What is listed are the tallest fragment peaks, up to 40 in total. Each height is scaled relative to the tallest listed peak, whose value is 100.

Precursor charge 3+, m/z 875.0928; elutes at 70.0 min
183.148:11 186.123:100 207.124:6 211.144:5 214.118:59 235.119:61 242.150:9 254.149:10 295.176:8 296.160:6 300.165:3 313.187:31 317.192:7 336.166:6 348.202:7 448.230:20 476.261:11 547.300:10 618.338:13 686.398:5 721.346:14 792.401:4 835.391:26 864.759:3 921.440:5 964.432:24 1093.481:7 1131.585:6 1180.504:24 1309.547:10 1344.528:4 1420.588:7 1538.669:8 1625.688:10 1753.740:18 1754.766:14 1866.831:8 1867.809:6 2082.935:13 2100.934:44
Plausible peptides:
1) NVVPIPHLGASTQESEENCAVMAAR (prob. 99%)
Formula: C109H179N33O38S2; Error: +1.4 ppm; Matched intensity: 90%; Backbone bonds with an ion: 17 of 24; Species: Priestia megaterium; Precursor neutral mass: 2622.257 Da; Stretches of unproven order: N1-V2, P4-I5, P6-H7, G9-A10, T12-Q13, A23-R25
Fragment assignments:
183.148 11 int PI-CO
186.123 100 a2
207.124 6 int PH-CO
211.144 5 int PI
214.118 59 b2
235.119 61 int PH
242.150 9 int LGA
254.149 10 ?
295.176 8 b3-H2O
296.160 6 b3-NH3
300.165 3 y3-NH3
313.187 31 b3
317.192 7 y3
336.166 6 ?
348.202 7 int IPH
448.230 20 y4
476.261 11 int PHLGA
547.300 10 y5
618.338 13 y6
686.398 5 ?
721.346 14 y7
792.401 4 ?
835.391 26 y8
864.759 3 ?
921.440 5 ?
964.432 24 y9
1093.481 7 y10
1131.585 6 ?
1180.504 24 y11
1309.547 10 y12
1344.528 4 ?
1420.588 7 y13-NH3
1538.669 8 y14
1625.688 10 y15
1753.740 18 y17
1754.766 14 ?
1866.831 8 y18
1867.809 6 ?
2082.935 13 y20-H2O
2100.934 44 y20

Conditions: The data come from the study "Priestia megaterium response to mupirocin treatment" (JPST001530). The biological source of the sample is Priestia megaterium NBRC 15308 = ATCC 14581. Sample details: strain: NBRC 15308 (ATCC 14581). Protease for the digest: trypsin. Note that the instrument was Q Exactive.